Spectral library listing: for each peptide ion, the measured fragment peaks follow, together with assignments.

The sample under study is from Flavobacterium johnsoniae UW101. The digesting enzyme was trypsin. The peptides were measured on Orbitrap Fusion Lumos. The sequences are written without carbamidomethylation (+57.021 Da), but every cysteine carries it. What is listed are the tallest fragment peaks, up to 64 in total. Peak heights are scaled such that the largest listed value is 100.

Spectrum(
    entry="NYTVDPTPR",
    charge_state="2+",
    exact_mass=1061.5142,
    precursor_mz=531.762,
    x=np.array([129.1014, 136.0748, 146.0593, 155.1171, 167.0805, 173.1275, 175.1180, 183.1117, 188.0697, 191.0811, 201.1225, 205.0956, 214.0808, 232.1066, 233.0911, 237.1223, 250.1175, 255.1441, 261.0857, 265.1171, 268.1282, 270.1435, 272.1704, 278.1122, 298.1374, 316.1487, 317.1224, 344.1220, 345.1075, 346.1753, 361.1490, 362.1305, 369.6965, 373.2170, 374.1702, 376.1927, 378.7018, 379.1597, 415.1966, 417.7043, 426.2444, 431.2236, 439.7438, 452.2598, 460.2175, 465.7339, 470.2701, 489.2763, 523.2571, 558.2157, 585.2958, 590.3224, 684.3639, 741.3825, 756.3950, 767.3993, 785.4106, 790.3948, 843.4278, 861.4370, 930.4609, 940.4453, 948.4703, 958.4565]),
    ab=np.array([2, 18, 4, 2, 1, 8, 2, 6, 1, 2, 5, 1, 1, 2, 8, 2, 52, 4, 6, 2, 1, 3, 3, 16, 1, 1, 2, 1, 2, 1, 12, 1, 3, 1, 1, 2, 3, 5, 1, 1, 7, 2, 2, 9, 2, 2, 100, 2, 2, 1, 16, 3, 15, 2, 16, 2, 48, 1, 2, 13, 1, 2, 9, 9]),
    label=["", "imm. Y", "", "", "", "int. TV-CO", "y1", "int. TV-H2O", "", "", "int. TV", "", "", "", "", "int. YT-CO", "a2", "y2-NH3", "b2-NH3", "int. YT", "", "", "y2", "b2", "int. TVD-H2O", "int. TVD", "", "", "", "", "b3-H2O", "b3-NH3", "", "y3", "", "", "", "b3", "", "", "", "", "", "y4-H2O", "b4-H2O", "y8-H2O++", "y4", "", "", "", "y5", "", "y6", "", "", "y7-H2O", "y7", "", "", "", "y8-H2O", "", "y8", ""]
)
Confidence: 99%

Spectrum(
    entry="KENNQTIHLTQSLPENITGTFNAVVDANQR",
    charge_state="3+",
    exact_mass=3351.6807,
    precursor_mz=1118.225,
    x=np.array([175.1177, 199.1063, 200.1380, 227.1012, 230.1121, 240.1327, 251.1486, 299.1331, 341.1435, 412.2167, 417.2177, 426.2318, 454.2270, 483.2409, 488.2544, 539.7821, 549.2734, 581.3006, 590.3056, 590.8068, 603.2800, 654.3333, 662.3580, 688.8455, 697.8506, 702.3484, 745.3862, 745.8868, 800.4199, 801.4156, 810.4043, 811.3939, 828.4155, 872.4518, 924.4603, 937.4763, 948.4528, 965.4721, 969.4700, 986.4934, 1033.5276, 1050.5574, 1078.5547, 1133.5609, 1179.5964, 1234.6067, 1273.6190, 1274.6095, 1291.6283, 1307.6598, 1348.6533, 1374.6625, 1375.6587, 1376.6740, 1392.6743, 1462.7634, 1479.7758, 1489.7609, 1490.7588, 1505.7557, 1507.7695, 1619.7988, 1828.8660, 1845.8892]),
    ab=np.array([12, 8, 7, 20, 7, 7, 12, 8, 61, 6, 9, 16, 17, 16, 100, 10, 6, 9, 7, 8, 28, 7, 9, 22, 8, 37, 6, 7, 6, 36, 7, 11, 27, 29, 6, 7, 7, 26, 6, 42, 6, 10, 26, 41, 11, 22, 5, 9, 65, 8, 7, 7, 10, 14, 88, 6, 8, 13, 15, 13, 28, 10, 6, 25]),
    label=["y1", "int. PE-CO", "", "int. PE", "int. QT", "b2-H2O", "int. IH", "b5-NH3++", "int. PEN", "", "y3", "int. QSLP", "int. LPEN", "b8++", "y4", "b9++", "", "b10-H2O++", "b10++", "b10++ M+1", "y5", "b11++", "", "b12-H2O++", "b12++", "y6", "b13-H2O++", "b13-H2O++ M+1", "a7", "y7", "y15++", "b7-NH3", "b7", "y8", "b16++", "a8", "b8-NH3", "b8", "y9-NH3", "y9", "", "a9", "b9", "y10", "b10", "y11", "y12-H2O", "y12-NH3", "y12", "b11", "", "y13-H2O", "y13-NH3", "b12-H2O", "y13", "", "a13", "b13-H2O", "b13-NH3", "y14", "b13", "y15", "y17-NH3", "y17"]
)
Confidence: 99%

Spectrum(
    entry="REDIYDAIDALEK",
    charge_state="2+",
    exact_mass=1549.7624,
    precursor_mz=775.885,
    x=np.array([130.0855, 130.3996, 131.0301, 136.0751, 143.0950, 144.9326, 147.1118, 149.6637, 151.7882, 169.1427, 175.4558, 178.2191, 189.8096, 220.3285, 240.1325, 258.1436, 276.1535, 300.1534, 306.1193, 317.2171, 337.7718, 401.1758, 409.5868, 460.2734, 461.2041, 486.5161, 512.3454, 514.2611, 518.2216, 533.2899, 575.3015, 603.3112, 677.3237, 680.3558, 746.4579, 770.1009, 792.3486, 832.3286, 863.3857, 1074.4774, 1087.9180, 1091.4955, 1162.5321, 1247.6222, 1328.2336, 1404.6636, 1499.8859]),
    ab=np.array([19, 6, 6, 8, 8, 7, 35, 7, 6, 7, 7, 12, 7, 10, 15, 40, 13, 20, 8, 22, 8, 24, 9, 17, 11, 10, 9, 22, 25, 12, 13, 17, 15, 11, 10, 10, 68, 9, 67, 11, 10, 100, 40, 14, 11, 14, 11]),
    label=["y1-NH3", "", "", "imm. Y", "", "", "y1", "", "", "", "", "", "", "", "", "y2-H2O", "y2", "int. DAI", "", "", "", "b3", "", "y4", "", "", "", "b4", "", "", "y5", "", "b5", "", "", "", "b6", "", "b7", "b9-NH3", "", "b9", "b10", "y11-H2O", "", "b12", ""]
)
Confidence: 99%